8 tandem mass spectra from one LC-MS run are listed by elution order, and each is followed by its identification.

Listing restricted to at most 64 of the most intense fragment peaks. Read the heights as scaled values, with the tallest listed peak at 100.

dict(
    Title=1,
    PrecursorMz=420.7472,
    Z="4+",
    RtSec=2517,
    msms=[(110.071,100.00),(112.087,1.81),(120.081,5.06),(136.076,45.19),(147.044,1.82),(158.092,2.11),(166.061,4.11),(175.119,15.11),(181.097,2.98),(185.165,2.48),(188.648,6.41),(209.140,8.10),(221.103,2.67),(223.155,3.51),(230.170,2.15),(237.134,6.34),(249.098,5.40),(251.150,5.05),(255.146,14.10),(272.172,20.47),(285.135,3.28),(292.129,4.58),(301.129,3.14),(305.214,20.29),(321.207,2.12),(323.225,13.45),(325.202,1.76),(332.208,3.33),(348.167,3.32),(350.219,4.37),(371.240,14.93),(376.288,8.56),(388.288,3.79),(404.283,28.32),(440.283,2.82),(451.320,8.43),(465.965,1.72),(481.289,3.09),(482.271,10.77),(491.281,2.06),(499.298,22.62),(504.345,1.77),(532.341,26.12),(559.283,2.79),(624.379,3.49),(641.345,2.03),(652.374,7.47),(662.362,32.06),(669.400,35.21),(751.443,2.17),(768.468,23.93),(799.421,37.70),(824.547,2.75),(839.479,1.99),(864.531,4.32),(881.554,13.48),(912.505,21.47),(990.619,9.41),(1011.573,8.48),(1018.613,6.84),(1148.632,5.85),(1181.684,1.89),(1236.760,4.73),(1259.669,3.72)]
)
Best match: [TMTpro]-VQHVIHYQVPR, 99%
Peak identities:
| m/z | ion |
|---|---|
| 110.071 | immonium H |
| 112.087 | immonium R-NH3 |
| 136.076 | immonium Y |
| 158.092 | y(1)-NH3 |
| 175.119 | y(1) |
| 209.140 | HV-CO internal |
| 223.155 | IH-CO internal |
| 237.134 | HV internal |
| 251.150 | IH internal |
| 255.146 | y(2)-NH3 |
| 272.172 | y(2) |
| 292.129 | YQ internal |
| 301.129 | HY internal |
| 305.214 | cleaved tag |
| 350.219 | HVI internal |
| 371.240 | y(3) |
| 376.288 | a(1) |
| 404.283 | b(1) |
| 481.289 | y(4)-H2O |
| 482.271 | y(4)-NH3 |
| 499.298 | y(4) |
| 504.345 | a(2) |
| 532.341 | b(2) |
| 652.374 | b(3)-NH3 |
| 662.362 | y(5) |
| 669.400 | b(3) |
| 751.443 | b(4)-NH3 |
| 768.468 | b(4) |
| 799.421 | y(6) |
| 864.531 | b(5)-NH3 |
| 881.554 | b(5) |
| 912.505 | y(7) |
| 990.619 | a(6) |
| 1011.573 | y(8) |
| 1018.613 | b(6) |
| 1148.632 | y(9) |
| 1181.684 | b(7) |
| 1259.669 | y(10)-NH3 |

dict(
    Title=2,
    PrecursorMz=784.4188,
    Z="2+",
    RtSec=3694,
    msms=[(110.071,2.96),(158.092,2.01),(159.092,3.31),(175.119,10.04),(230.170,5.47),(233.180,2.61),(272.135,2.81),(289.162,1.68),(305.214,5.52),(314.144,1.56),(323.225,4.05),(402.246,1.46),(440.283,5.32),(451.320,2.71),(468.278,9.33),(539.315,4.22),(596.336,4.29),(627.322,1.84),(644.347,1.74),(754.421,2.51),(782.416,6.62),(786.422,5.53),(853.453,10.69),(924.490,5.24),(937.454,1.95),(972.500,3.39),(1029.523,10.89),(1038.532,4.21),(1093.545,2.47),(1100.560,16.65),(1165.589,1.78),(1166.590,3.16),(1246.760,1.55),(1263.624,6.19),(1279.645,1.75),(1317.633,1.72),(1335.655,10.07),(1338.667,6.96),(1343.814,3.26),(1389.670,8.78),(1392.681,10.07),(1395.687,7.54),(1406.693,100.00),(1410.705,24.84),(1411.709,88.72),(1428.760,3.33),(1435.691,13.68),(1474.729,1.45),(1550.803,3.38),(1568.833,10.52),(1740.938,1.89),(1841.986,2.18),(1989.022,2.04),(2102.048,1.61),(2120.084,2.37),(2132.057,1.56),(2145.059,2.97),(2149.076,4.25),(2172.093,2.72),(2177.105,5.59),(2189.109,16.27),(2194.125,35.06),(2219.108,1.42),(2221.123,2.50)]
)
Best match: [TMTpro]-YAGWAANQINR, 99%
Peak identities:
| m/z | ion |
|---|---|
| 158.092 | y(1)-NH3 |
| 159.092 | immonium W |
| 175.119 | y(1) |
| 272.135 | y(2)-NH3 |
| 289.162 | y(2) |
| 305.214 | cleaved tag |
| 314.144 | ANQ internal |
| 402.246 | y(3) |
| 440.283 | a(1) |
| 468.278 | b(1) |
| 539.315 | b(2) |
| 596.336 | b(3) |
| 627.322 | y(5)-NH3 |
| 644.347 | y(5) |
| 754.421 | a(4) |
| 782.416 | b(4) |
| 786.422 | y(7) |
| 853.453 | b(5) |
| 924.490 | b(6) |
| 972.500 | y(8) |
| 1029.523 | y(9) |
| 1038.532 | b(7) |
| 1100.560 | y(10) |
| 1166.590 | b(8) |

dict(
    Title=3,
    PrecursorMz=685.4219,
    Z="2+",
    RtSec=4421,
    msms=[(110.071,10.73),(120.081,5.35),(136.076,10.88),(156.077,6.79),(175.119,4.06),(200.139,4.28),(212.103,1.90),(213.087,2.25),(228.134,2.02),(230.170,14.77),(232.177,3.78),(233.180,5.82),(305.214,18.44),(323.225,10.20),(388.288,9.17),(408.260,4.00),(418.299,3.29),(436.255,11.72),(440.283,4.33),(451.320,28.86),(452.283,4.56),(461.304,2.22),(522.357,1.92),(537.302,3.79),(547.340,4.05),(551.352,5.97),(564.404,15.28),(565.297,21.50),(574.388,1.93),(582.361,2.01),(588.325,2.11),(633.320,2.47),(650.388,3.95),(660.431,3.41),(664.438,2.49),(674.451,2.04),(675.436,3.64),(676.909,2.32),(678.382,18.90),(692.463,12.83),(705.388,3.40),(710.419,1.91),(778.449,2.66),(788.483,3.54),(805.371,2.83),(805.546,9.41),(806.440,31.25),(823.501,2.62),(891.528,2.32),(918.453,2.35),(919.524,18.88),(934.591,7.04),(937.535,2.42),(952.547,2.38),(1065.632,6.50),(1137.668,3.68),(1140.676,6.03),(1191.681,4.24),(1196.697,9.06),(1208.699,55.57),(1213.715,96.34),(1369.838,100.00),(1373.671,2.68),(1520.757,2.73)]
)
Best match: [TMTpro]-MEIGAIK[TMTpro], 98%
Peak identities:
| m/z | ion |
|---|---|
| 305.214 | cleaved tag |
| 408.260 | a(1) |
| 436.255 | b(1) |
| 451.320 | y(1) |
| 537.302 | a(2) |
| 564.404 | y(2) |
| 565.297 | b(2) |
| 650.388 | a(3) |
| 674.451 | y(4)-H2O |
| 675.436 | y(4)-NH3 |
| 676.909 | prec-NH3++ |
| 678.382 | b(3) |
| 692.463 | y(4) |
| 778.449 | a(5) |
| 805.546 | y(5) |
| 806.440 | b(5) |
| 891.528 | a(6) |
| 919.524 | b(6) |
| 934.591 | y(6) |
| 1369.838 | prec |

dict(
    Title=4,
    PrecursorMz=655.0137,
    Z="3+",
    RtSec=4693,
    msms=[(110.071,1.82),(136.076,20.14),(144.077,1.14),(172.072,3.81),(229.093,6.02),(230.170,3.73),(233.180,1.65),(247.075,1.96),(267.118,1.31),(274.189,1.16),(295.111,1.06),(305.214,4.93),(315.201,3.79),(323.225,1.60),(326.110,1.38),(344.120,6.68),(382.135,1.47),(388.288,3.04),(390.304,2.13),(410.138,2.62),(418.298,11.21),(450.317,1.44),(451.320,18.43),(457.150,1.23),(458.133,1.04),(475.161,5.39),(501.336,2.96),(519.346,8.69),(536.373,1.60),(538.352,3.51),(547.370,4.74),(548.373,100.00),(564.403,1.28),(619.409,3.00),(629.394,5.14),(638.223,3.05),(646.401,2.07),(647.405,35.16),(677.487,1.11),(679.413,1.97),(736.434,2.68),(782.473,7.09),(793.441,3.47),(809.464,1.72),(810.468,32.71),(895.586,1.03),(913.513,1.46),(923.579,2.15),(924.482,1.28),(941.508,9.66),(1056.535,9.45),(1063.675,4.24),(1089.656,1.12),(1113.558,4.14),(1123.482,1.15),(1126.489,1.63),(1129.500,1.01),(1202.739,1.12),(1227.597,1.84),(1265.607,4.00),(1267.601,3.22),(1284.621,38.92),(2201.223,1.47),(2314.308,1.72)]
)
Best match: [TMTpro]-LTQYMDGNGMPK[TMTpro], 99%
Peak identities:
| m/z | ion |
|---|---|
| 136.076 | immonium Y |
| 144.077 | GN-CO internal |
| 172.072 | GN internal |
| 229.093 | GNG internal |
| 247.075 | MD internal |
| 267.118 | YM-CO internal |
| 295.111 | YM internal |
| 305.214 | cleaved tag |
| 344.120 | DGNG internal |
| 390.304 | a(1) |
| 410.138 | YMD internal |
| 418.298 | b(1) |
| 451.320 | y(1) |
| 501.336 | b(2)-H2O |
| 519.346 | b(2) |
| 548.373 | y(2) |
| 619.409 | a(3) |
| 629.394 | b(3)-H2O |
| 647.405 | b(3) |
| 679.413 | y(3) |
| 736.434 | y(4) |
| 782.473 | a(4) |
| 793.441 | b(4)-NH3 |
| 810.468 | b(4) |
| 913.513 | a(5) |
| 924.482 | b(5)-NH3 |
| 941.508 | b(5) |
| 1056.535 | b(6) |
| 1113.558 | b(7) |
| 1227.597 | b(8) |
| 1267.601 | b(9)-NH3 |
| 1284.621 | b(9) |

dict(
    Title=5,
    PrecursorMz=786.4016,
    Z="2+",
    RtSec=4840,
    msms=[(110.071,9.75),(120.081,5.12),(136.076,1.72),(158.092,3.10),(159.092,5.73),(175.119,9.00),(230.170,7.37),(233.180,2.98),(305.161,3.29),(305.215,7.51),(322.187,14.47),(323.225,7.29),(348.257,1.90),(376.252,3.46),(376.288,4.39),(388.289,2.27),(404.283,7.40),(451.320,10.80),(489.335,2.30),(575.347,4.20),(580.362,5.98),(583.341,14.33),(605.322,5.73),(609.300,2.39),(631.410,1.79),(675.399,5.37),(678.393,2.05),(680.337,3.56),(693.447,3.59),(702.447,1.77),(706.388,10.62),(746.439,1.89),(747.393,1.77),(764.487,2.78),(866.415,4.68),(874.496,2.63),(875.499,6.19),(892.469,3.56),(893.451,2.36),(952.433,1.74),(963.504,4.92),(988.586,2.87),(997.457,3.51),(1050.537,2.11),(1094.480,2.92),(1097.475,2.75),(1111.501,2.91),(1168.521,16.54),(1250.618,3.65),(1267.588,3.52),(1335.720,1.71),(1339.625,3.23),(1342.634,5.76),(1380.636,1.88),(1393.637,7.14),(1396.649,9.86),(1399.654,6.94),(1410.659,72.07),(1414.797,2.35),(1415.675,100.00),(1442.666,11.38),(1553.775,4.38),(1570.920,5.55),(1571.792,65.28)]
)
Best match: [TMTpro]-VGNMWASAEFR, 99%
Peak identities:
| m/z | ion |
|---|---|
| 120.081 | immonium F |
| 158.092 | y(1)-NH3 |
| 159.092 | immonium W |
| 175.119 | y(1) |
| 305.161 | y(2)-NH3 |
| 305.215 | cleaved tag |
| 322.187 | y(2) |
| 376.288 | a(1) |
| 404.283 | b(1) |
| 575.347 | b(3) |
| 609.300 | y(5) |
| 678.393 | a(4) |
| 680.337 | y(6) |
| 706.388 | b(4) |
| 866.415 | y(7) |
| 892.469 | b(5) |
| 963.504 | b(6) |
| 997.457 | y(8) |
| 1050.537 | b(7) |
| 1094.480 | y(9)-NH3 |
| 1111.501 | y(9) |
| 1168.521 | y(10) |
| 1250.618 | b(9) |
| 1571.792 | prec |

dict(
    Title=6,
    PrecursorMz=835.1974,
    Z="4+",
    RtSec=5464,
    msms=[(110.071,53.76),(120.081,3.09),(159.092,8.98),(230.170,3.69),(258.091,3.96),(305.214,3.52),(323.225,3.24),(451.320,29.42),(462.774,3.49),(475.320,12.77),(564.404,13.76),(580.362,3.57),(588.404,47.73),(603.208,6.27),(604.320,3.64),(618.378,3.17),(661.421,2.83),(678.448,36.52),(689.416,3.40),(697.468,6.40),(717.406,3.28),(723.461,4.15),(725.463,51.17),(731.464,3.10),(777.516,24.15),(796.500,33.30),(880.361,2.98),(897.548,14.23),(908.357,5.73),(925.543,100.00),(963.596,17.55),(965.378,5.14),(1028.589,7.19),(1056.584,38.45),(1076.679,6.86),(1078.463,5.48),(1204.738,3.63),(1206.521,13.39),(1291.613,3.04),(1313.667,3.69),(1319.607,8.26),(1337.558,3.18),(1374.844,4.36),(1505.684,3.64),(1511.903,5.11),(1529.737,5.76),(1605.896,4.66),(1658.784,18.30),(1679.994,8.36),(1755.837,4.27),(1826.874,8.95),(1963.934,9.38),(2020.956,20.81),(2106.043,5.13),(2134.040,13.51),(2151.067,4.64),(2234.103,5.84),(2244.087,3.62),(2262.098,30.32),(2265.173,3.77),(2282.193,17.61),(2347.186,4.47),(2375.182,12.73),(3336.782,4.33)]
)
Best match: [TMTpro]-GILHAEMPC[Carbamidomethyl]SEEPAHGLQLWVNLK[TMTpro], 99%
Peak identities:
| m/z | ion |
|---|---|
| 110.071 | immonium H |
| 159.092 | immonium W |
| 258.091 | PC[Carbamidomethyl] internal |
| 305.214 | cleaved tag |
| 451.320 | y(1) |
| 475.320 | b(2) |
| 564.404 | y(2) |
| 588.404 | b(3) |
| 603.208 | PC[Carbamidomethyl]SEE internal |
| 604.320 | PAHGLQ internal |
| 661.421 | y(3)-NH3 |
| 678.448 | y(3) |
| 697.468 | a(4) |
| 725.463 | b(4) |
| 777.516 | y(4) |
| 796.500 | b(5) |
| 897.548 | a(6) |
| 925.543 | b(6) |
| 963.596 | y(5) |
| 1028.589 | a(7) |
| 1056.584 | b(7) |
| 1076.679 | y(6) |
| 1204.738 | y(7) |
| 1313.667 | b(9) |
| 1374.844 | y(9) |
| 1511.903 | y(10) |
| 1529.737 | b(11) |
| 1658.784 | b(12) |
| 1679.994 | y(12) |
| 1755.837 | b(13) |
| 1826.874 | b(14) |
| 1963.934 | b(15) |
| 2020.956 | b(16) |
| 2106.043 | a(17) |
| 2134.040 | b(17) |
| 2234.103 | a(18) |
| 2244.087 | b(18)-H2O |
| 2262.098 | b(18) |
| 2265.173 | y(17)-NH3 |
| 2282.193 | y(17) |
| 2347.186 | a(19) |
| 2375.182 | b(19) |

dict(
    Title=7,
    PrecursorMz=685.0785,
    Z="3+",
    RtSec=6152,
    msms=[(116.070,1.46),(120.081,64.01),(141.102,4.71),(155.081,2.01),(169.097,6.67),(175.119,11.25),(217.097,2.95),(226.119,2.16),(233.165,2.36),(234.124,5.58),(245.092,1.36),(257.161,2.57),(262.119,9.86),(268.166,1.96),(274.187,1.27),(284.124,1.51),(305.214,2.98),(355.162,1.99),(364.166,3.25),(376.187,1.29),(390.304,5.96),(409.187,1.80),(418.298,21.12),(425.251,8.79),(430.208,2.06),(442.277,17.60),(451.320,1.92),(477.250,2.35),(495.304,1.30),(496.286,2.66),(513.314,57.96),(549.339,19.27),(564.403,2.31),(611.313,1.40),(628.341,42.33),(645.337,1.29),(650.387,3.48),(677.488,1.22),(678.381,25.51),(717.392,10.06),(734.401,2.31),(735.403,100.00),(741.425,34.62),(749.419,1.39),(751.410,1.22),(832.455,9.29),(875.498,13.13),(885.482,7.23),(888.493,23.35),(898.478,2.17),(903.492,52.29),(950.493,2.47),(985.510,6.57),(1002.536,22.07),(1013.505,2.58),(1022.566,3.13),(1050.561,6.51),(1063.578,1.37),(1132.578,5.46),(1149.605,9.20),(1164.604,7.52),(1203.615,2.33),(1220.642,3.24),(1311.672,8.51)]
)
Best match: [TMTpro]-EMIASNIEAIIIK[TMTpro], 90%
Peak identities:
| m/z | ion |
|---|---|
| 305.214 | cleaved tag |
| 451.320 | y(1) |
| 564.403 | y(2) |
| 650.387 | a(3) |
| 677.488 | y(3) |
| 678.381 | b(3) |
| 749.419 | b(4) |
| 950.493 | b(6) |
| 1063.578 | b(7) |

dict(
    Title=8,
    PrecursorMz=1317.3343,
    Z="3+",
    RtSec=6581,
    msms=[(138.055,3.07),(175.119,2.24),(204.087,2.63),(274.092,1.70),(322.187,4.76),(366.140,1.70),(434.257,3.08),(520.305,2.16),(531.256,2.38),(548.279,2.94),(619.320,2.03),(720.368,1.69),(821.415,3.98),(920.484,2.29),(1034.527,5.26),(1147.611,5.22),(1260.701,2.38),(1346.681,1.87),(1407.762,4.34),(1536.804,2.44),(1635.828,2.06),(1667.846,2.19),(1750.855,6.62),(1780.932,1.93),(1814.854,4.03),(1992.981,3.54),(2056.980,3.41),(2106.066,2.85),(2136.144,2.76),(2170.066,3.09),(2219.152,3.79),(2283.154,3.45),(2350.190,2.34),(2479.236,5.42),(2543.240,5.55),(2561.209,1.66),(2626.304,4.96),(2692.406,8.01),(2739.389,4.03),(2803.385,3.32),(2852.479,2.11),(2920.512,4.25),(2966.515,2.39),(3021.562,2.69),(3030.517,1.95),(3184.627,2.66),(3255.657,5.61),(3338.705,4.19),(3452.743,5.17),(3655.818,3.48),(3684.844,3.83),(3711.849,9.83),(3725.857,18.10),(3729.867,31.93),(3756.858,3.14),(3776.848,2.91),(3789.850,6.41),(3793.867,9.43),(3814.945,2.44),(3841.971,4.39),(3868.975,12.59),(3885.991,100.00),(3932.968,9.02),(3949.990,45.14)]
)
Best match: [TMTpro]-ENM[Oxidation]AYTVEGIRDDIEILMEFLLNVTTAPEFR, 99%
Peak identities:
| m/z | ion |
|---|---|
| 175.119 | y(1) |
| 322.187 | y(2) |
| 434.257 | b(1) |
| 520.305 | a(2) |
| 531.256 | y(4)-NH3 |
| 548.279 | y(4) |
| 619.320 | y(5) |
| 720.368 | y(6) |
| 821.415 | y(7) |
| 920.484 | y(8) |
| 1034.527 | y(9) |
| 1147.611 | y(10) |
| 1260.701 | y(11) |
| 1407.762 | y(12) |
| 1536.804 | y(13) |
| 1635.828 | b(12)-CH4SO |
| 1667.846 | y(14) |
| 1750.855 | b(13)-CH4SO |
| 1780.932 | y(15) |
| 1814.854 | b(13) |
| 1992.981 | b(15)-CH4SO |
| 2056.980 | b(15) |
| 2106.066 | b(16)-CH4SO |
| 2136.144 | y(18) |
| 2170.066 | b(16) |
| 2219.152 | b(17)-CH4SO |
| 2283.154 | b(17) |
| 2350.190 | b(18)-CH4SO |
| 2479.236 | b(19)-CH4SO |
| 2543.240 | b(19) |
| 2626.304 | b(20)-CH4SO |
| 2692.406 | y(23) |
| 2739.389 | b(21)-CH4SO |
| 2803.385 | b(21) |
| 2852.479 | b(22)-CH4SO |
| 2920.512 | y(25) |
| 2966.515 | b(23)-CH4SO |
| 3021.562 | y(26) |
| 3030.517 | b(23) |
| 3184.627 | y(27) |
| 3255.657 | y(28) |
| 3338.705 | y(29)-CH4SO |
| 3452.743 | y(30)-CH4SO |
| 3949.990 | prec |

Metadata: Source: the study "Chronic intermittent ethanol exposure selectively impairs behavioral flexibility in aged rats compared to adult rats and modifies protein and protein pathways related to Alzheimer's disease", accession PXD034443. The specimen is from Rattus norvegicus. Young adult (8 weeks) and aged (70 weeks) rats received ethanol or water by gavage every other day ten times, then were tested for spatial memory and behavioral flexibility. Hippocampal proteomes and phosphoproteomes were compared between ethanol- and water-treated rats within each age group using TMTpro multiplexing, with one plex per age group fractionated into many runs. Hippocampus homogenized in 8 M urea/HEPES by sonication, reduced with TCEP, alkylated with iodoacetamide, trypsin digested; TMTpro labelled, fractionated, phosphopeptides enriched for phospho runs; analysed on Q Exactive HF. Sample conditions: material: hippocampus; time: young adult (8 weeks old at start); tmt mix: ethanol gavage and water gavage rats; fraction: 9. The peptides result from digestion with trypsin. Run on Q Exactive HF.